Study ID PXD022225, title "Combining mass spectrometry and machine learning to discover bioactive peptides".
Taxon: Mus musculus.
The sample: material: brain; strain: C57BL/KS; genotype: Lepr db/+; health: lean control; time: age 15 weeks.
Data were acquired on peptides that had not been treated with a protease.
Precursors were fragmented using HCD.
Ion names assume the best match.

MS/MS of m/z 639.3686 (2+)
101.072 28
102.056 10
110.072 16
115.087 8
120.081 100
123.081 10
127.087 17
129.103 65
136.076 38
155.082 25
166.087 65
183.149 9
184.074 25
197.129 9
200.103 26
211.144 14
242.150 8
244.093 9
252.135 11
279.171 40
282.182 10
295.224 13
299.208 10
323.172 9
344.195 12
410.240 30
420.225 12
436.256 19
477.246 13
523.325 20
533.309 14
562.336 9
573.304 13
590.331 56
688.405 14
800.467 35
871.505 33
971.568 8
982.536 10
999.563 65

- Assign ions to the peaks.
  imm Q	101.072
imm F	120.081
a2	127.087
b2	155.082
y1	166.087
internal-LP-28	183.149
internal-AQ	200.103
internal-LP	211.144
internal-QL	242.150
b3	252.135
y2	279.171
internal-PLA	282.182
internal-PPQ	323.172
internal-PLAQ	410.240
internal-PPPQ	420.225
internal-PPQL	436.256
b5	477.246
internal-PLAQI	523.325
internal-PPPQL	533.309
a6	562.336
b6-17	573.304
b6	590.331
y6	688.405
b8	800.467
b9	871.505
a10	971.568
b10-17	982.536
b10	999.563

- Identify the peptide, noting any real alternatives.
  {"GPPPQLPLAQIF": "99%"}